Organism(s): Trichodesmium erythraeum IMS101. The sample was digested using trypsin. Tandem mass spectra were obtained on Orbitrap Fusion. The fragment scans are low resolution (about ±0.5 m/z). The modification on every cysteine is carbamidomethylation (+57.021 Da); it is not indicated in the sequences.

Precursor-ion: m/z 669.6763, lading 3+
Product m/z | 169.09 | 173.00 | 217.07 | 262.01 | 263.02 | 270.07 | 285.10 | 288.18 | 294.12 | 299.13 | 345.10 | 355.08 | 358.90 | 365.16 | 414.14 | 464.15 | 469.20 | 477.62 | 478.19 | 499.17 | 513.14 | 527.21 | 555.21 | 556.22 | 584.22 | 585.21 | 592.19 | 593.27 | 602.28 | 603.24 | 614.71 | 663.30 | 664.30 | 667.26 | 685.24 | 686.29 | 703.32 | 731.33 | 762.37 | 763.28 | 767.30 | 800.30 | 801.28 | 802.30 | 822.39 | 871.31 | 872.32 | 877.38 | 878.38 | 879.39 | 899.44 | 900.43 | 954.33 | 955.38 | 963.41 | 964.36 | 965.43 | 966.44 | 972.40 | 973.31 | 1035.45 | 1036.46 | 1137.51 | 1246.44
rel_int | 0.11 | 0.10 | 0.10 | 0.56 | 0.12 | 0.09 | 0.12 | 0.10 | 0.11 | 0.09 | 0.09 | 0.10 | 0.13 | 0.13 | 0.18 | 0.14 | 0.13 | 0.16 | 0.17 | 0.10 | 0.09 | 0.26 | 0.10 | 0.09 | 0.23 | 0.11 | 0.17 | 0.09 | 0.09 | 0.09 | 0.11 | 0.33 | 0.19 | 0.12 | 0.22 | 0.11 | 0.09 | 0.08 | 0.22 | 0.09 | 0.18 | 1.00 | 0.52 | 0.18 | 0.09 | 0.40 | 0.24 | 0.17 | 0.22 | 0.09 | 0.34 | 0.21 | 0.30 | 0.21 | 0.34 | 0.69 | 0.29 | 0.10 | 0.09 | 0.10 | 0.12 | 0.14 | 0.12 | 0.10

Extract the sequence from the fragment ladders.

The uncharged mass of the precursor at m/z 669.6763 (3+) is 2006.007 Da.

The y-ion series, read from the C-terminus, with a start of 19.018 (water plus a proton):
y2 294.12: +275.10 = a gap that fits C(+57.02) + D, or F + K/Q, or K/Q + M(+15.99) (order open)
y3 365.16: +71.04 = A
y4 478.19: +113.03 = L/I
y5 592.19: +114.00 = N
y6 663.30: +71.11 = A
y7 762.37: +99.07 = V
y8 877.38: +115.01 = D
y9 964.36: +86.98 = S
y10 1035.45: +71.09 = A
Mass difference, last y ion to MH+: 971.56 = an unread stretch

b ions, from the N-terminus, starting at a proton (1.007):
b2 285.10: +284.09 = a gap that fits F + H, or H + M(+15.99), or K/Q + R (order open)
b3 414.14: +129.04 = E
b4 527.21: +113.07 = L/I
b5 584.22: +57.01 = G
b6 685.24: +101.02 = T
b7 800.30: +115.06 = D
b8 871.31: +71.01 = A
b9 972.40: +101.09 = T

Putting the steps together: <284.09>ELGTDATASDVANLA<275.10>. This is not a full sequence. L is written for L/I.

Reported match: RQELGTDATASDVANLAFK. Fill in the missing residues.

284.09 Da is RQ, whose residues add up to 284.160.
275.10 Da is FK, whose residues add up to 275.163.
Its calculated mass is 2006.007 Da, and the precursor gives 2006.007.

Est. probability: 0.99
Ion assignments: 285.10 (b2), 294.12 (y2), 365.16 (y3), 414.14 (b3), 477.62 (b9-18^2), 478.19 (y4), 499.17 (a4), 513.14 (b10-18^2), 527.21 (b4), 584.22 (b5), 585.21 (b5 13C), 592.19 (y5), 593.27 (y5 13C), 663.30 (y6), 664.30 (y6 13C), 667.26 (b6-18), 685.24 (b6), 686.29 (b6 13C), 762.37 (y7), 763.28 (y7 13C), 800.30 (b7), 801.28 (b7 13C), 871.31 (b8), 872.32 (b8 13C), 877.38 (y8), 954.33 (b9-18), 955.38 (b9-18 13C), 964.36 (y9), 965.43 (y9 13C), 972.40 (b9), 1035.45 (y10)